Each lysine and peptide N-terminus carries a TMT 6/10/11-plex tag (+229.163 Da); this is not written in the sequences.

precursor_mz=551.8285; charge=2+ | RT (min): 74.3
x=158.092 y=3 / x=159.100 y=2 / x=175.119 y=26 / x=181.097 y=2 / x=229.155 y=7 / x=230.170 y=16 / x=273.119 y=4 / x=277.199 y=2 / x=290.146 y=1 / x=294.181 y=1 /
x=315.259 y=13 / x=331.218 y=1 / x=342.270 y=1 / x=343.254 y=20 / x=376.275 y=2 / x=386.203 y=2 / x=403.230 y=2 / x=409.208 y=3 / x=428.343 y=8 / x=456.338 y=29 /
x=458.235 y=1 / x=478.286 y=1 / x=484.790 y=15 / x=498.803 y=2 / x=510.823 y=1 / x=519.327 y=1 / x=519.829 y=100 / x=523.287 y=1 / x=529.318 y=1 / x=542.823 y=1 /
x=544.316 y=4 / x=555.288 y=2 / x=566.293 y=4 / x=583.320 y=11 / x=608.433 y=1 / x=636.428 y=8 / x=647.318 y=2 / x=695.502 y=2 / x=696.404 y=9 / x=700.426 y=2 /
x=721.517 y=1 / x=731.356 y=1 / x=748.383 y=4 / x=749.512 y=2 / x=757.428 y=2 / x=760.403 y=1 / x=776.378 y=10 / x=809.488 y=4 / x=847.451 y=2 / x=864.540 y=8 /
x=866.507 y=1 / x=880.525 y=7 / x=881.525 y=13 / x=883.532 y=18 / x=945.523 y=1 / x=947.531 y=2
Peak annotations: 175.12 (y1); 290.15 (y2); 403.23 (y3); 647.32 (y5); 760.40 (y6); 343.25 (b1); 456.34 (b2); 700.43 (b4); 158.09 (y1-17); 273.12 (y2-17); 386.20 (y3-17); 583.32 (y5-64); 696.40 (y6-64); 636.43 (b4-64); 749.51 (b5-64); 864.54 (b6-64); 315.26 (a1); 428.34 (a2); 519.83 (prec-64^2); 542.82 (prec-18^2); 230.17 (tag ion)
Proposed peptides:
1. IIPM[Oxidation]LDR (confidence 0.50)
2. LIPM[Oxidation]LDR (confidence 0.50)
Neutral mass: 1101.642 Da

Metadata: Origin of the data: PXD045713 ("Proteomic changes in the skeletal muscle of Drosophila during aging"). Sample: Drosophila melanogaster. The protein sample was treated with trypsin for digestion. Spectra were recorded on Orbitrap Fusion using HCD fragmentation.